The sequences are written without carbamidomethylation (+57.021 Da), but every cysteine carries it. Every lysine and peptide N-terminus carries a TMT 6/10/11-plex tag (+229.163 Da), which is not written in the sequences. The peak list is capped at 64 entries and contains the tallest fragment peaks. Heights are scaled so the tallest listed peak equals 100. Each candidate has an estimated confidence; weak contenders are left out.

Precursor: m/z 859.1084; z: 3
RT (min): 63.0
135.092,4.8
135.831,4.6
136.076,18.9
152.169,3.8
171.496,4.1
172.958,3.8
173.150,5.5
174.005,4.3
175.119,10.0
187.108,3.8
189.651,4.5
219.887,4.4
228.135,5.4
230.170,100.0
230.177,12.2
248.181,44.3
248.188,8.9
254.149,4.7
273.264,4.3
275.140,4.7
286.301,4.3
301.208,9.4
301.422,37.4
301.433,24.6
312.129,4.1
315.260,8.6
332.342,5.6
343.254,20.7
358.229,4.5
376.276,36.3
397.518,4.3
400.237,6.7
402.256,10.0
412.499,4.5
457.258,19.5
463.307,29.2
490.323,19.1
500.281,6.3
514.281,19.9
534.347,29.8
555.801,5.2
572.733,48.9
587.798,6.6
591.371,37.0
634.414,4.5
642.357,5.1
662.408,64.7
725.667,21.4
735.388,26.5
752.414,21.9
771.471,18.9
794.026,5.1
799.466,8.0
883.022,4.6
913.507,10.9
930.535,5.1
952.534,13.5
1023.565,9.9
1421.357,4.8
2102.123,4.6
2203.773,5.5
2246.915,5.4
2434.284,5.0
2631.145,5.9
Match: LFTAHNNM(ox)TNYATVW(diox)ASK (0.90)
Elemental formula: C109[13C]8H177N27[15N]2O34S
Matched intensity: 58%
Bond coverage: 14 of 17
From protein: ATP-dependent RNA helicase A (Dhx9, O70133)
Residues: 740-757
Observed mass: 2574.303 Da
Order taken from the database: T9-Y11, T13-V14
Explained peaks:
ion	m/z
immonium Y	136.08
intact tag	230.17
a1	315.26
b1	343.25
y1	376.28
b5^2+	400.24
b6^2+	457.26
y2	463.31
b2	490.32
b7^2+	514.28
y3	534.35
b8^2+	587.80
b3	591.37
a4	634.41
b4	662.41
y4-NH3	735.39
y4	752.41
a5	771.47
b5	799.47
b6	913.51
y6	952.53
y7	1023.57

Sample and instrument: The origin of the sample is Mus musculus. Hippocampus extracted with RIPA; insoluble pellet in 8 M urea/2% SDS, in-gel digestion, TMT labeling, basic pH RP-HPLC into 80 fractions, 2.5 h C18 nanoLC gradient, Q Exactive HF data-dependent MS/MS. Experimental condition: run type: fraction series; material: hippocampus; time: 12 months of age; extract: RIPA-insoluble fraction (8 M urea, 2% SDS); tmt mix: wild type and N40K transgenic; fraction: 33. Protein cleavage by trypsin. For these measurements the instrument was Q Exactive HF and fragmentation was done by HCD.